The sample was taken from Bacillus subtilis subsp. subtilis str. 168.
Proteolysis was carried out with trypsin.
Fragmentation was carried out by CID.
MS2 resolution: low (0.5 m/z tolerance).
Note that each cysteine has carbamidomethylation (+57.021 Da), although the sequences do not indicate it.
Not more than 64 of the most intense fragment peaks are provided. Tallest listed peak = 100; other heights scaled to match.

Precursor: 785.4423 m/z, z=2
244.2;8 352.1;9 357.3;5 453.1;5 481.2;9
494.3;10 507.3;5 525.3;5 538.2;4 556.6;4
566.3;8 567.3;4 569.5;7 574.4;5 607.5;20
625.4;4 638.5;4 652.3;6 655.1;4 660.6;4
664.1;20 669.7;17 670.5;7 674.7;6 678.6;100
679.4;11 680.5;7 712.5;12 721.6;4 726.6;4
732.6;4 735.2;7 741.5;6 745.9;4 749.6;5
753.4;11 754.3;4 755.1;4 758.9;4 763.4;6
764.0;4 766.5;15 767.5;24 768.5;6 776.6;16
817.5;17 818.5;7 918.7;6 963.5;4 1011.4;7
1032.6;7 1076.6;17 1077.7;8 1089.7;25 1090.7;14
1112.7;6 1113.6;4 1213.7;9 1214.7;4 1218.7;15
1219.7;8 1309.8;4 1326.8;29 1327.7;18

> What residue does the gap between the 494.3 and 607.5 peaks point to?
Spacing 113.2 -> leucine or isoleucine (L/I), residue mass 113.1.

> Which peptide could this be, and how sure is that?
TLHEGNTPLIHLPK
Estimated confidence: confident, 99%

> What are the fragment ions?
244.2	y2
352.1	b3
357.3	y3
481.2	b4
494.3	y4
538.2	b5
607.5	y5
652.3	b6
664.1	b12(2+)
678.6	y12(2+)
712.5	b13(2+)
753.4	b7
754.3	b7+i
776.6	precursor-18(2+)
817.5	y7
818.5	y7+i
918.7	y8
963.5	b9
1032.6	y9
1076.6	b10
1077.7	b10+i
1089.7	y10
1090.7	y10+i
1213.7	b11
1214.7	b11+i
1218.7	y11
1219.7	y11+i
1309.8	b12-17
1326.8	b12
1327.7	b12+i